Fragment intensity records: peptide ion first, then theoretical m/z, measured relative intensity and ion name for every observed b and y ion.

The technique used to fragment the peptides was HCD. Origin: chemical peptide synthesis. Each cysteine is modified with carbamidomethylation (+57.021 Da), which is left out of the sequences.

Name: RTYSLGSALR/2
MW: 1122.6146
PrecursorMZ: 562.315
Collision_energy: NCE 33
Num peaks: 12
175.119 100 y1
446.272 5 y4
503.294 17 y5
616.378 8 y6
621.336 10 b5
678.357 10 b6
703.410 15 y7
765.389 22 b7
836.426 50 b8
866.473 29 y8
949.510 44 b9
967.521 59 y9

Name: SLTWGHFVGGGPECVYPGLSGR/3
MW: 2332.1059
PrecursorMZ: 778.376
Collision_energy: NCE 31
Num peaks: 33
175.119 5 y1
201.123 8 b2
232.140 2 y2
293.669 21 y6^2+
302.171 3 b3
319.172 7 y3
375.201 5 y7^2+
432.257 3 y4
489.278 15 y5
550.270 1 b11^2+
586.331 100 y6
598.796 2 b12^2+
617.798 2 y11^2+
663.317 3 b13^2+
682.331 5 b6
743.333 1 b14^2+
749.394 52 y7
829.399 8 b7
848.462 19 y8
923.439 1 y18^2+
928.468 13 b8
985.489 3 b9
1008.493 13 y9
1042.510 5 b10
1099.532 19 b11
1137.536 3 y10
1196.585 1 b12
1234.589 1 y11
1325.627 6 b13
1405.653 1 y14
1485.658 2 b14
1584.726 2 b15
1747.790 1 b16

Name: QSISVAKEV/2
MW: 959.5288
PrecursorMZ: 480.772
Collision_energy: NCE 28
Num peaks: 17
118.086 15 y1
216.098 28 b2
247.129 13 y2
316.684 2 y6^2+
329.182 25 b3
373.226 3 y7^2+
375.224 40 y3
416.214 2 b4
422.232 20 b8^2+
446.261 86 y4
515.282 26 b5
545.329 34 y5
632.361 100 y6
714.414 2 b7
745.445 33 y7
832.477 15 y8
843.457 5 b8

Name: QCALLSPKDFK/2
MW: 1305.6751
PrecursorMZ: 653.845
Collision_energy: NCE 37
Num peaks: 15
147.113 36 y1
289.096 35 b2
294.181 87 y2
360.134 26 b3
409.208 40 y3
417.740 4 y7^2+
473.218 6 b4
537.303 17 y4
634.356 100 y5
721.388 78 y6
834.472 43 y7
947.556 24 y8
1013.508 5 b9
1018.593 27 y9
1178.624 6 y10

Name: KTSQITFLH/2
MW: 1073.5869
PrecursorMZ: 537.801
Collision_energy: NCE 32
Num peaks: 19
156.077 100 y1
230.150 5 b2
269.161 19 y2
317.182 1 b3
330.190 1 b6^2+
379.713 1 y6^2+
416.229 9 y3
423.229 1 y7^2+
445.241 2 b4
460.266 1 b8^2+
517.277 15 y4
558.325 5 b5
630.361 7 y5
659.372 3 b6
758.420 2 y6
806.441 8 b7
845.452 18 y7
919.525 10 b8
946.499 13 y8

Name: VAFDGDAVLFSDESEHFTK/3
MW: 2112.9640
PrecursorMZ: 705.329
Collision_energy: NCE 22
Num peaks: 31
147.113 1 y1
171.113 33 b2
248.160 1 y2
318.181 4 b3
395.229 1 y3
433.208 4 b4
439.206 1 y7^2+
496.720 1 y8^2+
532.288 1 y4
540.236 1 y9^2+
605.257 3 b6
613.770 2 y10^2+
661.330 1 y5
670.312 5 y11^2+
676.294 2 b7
719.846 4 y12^2+
748.362 2 y6
755.365 5 y13^2+
775.362 2 b8
812.878 3 y14^2+
841.389 21 y15^2+
877.405 2 y7
888.446 1 b9
898.902 36 y16^2+
972.437 100 y17^2+
992.432 2 y8
1007.955 27 y18^2+
1079.464 7 y9
1226.532 8 y10
1339.616 7 y11
1438.685 1 y12

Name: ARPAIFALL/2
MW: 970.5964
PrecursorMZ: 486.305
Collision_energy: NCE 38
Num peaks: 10
132.102 24 y1
228.146 12 b2
245.186 16 y2
328.698 3 b6^2+
364.216 3 b7^2+
396.235 8 b4
509.319 48 b5
656.388 80 b6
727.425 100 b7
840.509 12 b8

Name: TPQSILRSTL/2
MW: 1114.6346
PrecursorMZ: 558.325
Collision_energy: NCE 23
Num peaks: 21
132.102 12 y1
199.108 19 b2
233.150 6 y2
320.182 3 y3
327.166 5 b3
398.737 4 b7^2+
414.198 9 b4
442.253 6 b8^2+
459.274 36 y8^2+
476.283 21 y4
492.777 42 b9^2+
507.801 100 y9^2+
527.282 12 b5
589.367 46 y5
640.366 7 b6
702.451 23 y6
789.483 54 y7
796.468 7 b7
883.500 6 b8
917.541 46 y8
984.547 6 b9

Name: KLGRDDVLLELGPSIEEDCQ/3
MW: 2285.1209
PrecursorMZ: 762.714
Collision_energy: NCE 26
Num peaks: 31
147.076 100 y1
242.186 2 b2
307.107 57 y2
343.185 5 b6^2+
392.719 7 b7^2+
422.134 16 y3
449.261 31 b8^2+
505.803 48 b9^2+
551.177 10 y4
570.325 74 b10^2+
570.336 74 b5
626.867 65 b11^2+
655.377 36 b12^2+
680.219 12 y5
685.363 6 b6
703.904 5 b13^2+
747.420 28 b14^2+
784.431 10 b7
803.962 31 b15^2+
868.483 49 b16^2+
897.515 14 b8
933.004 30 b17^2+
977.388 14 y8
990.518 60 b18^2+
1010.599 12 b9
1034.410 29 y9
1070.533 36 b19^2+
1139.642 20 b10
1147.494 10 y10
1252.726 13 b11
1309.747 12 b12

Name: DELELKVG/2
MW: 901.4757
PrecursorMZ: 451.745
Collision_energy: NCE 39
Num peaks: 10
175.108 12 y2
245.077 100 b2
303.203 53 y3
329.710 1 y6^2+
358.161 7 b3
416.287 25 y4
487.203 6 b4
545.329 12 y5
600.288 1 b5
658.413 6 y6

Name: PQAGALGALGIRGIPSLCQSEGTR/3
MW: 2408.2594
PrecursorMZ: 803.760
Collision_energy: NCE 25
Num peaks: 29
175.119 3 y1
226.119 67 b2
297.156 27 b3
333.188 4 y3
354.177 7 b4
425.214 15 b5
538.298 14 b6
549.263 2 y5
553.327 2 b12^2+
567.764 10 y10^2+
581.838 2 b13^2+
595.320 2 b7
638.380 20 b14^2+
666.357 3 b8
730.867 2 y13^2+
779.441 4 b9
787.409 3 y14^2+
815.920 15 y15^2+
837.352 3 y7
872.462 9 y16^2+
907.981 10 y17^2+
936.491 58 y18^2+
993.033 33 y19^2+
1028.552 14 y20^2+
1057.063 51 y21^2+
1092.581 100 y22^2+
1134.521 15 y10
1156.611 12 y23^2+
1275.753 3 b14

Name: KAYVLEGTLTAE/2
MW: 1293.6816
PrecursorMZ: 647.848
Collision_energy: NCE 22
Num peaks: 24
148.060 59 y1
200.139 3 b2
219.098 100 y2
320.145 48 y3
363.203 7 b3
431.737 4 b8^2+
433.229 10 y4
462.271 32 b4
488.279 7 b9^2+
534.277 2 y5
538.803 47 b10^2+
574.322 24 b11^2+
575.355 33 b5
591.298 20 y6
704.398 35 b6
720.341 20 y7
761.419 5 b7
833.425 20 y8
862.467 24 b8
932.494 4 y9
975.551 75 b9
1076.599 97 b10
1095.557 2 y10
1147.636 44 b11

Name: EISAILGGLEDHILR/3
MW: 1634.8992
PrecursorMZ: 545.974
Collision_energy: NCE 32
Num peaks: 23
175.119 9 y1
243.134 14 b2
269.677 1 y4^2+
288.203 9 y2
330.166 2 b3
391.711 3 y6^2+
401.203 4 b4
401.287 5 y3
448.253 7 y7^2+
476.764 17 y8^2+
505.275 94 y9^2+
514.287 2 b5
538.346 14 y4
561.817 100 y10^2+
618.359 26 y11^2+
653.373 11 y5
653.878 7 y12^2+
697.394 21 y13^2+
782.416 19 y6
895.500 4 y7
952.521 11 y8
1009.543 39 y9
1122.627 13 y10

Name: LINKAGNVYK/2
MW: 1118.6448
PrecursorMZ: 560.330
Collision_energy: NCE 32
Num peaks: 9
147.113 25 y1
227.175 40 b2
326.177 7 y6^2+
341.218 4 b3
503.788 4 y9^2+
523.287 8 y4
651.346 13 y6
893.484 100 y8
1006.568 19 y9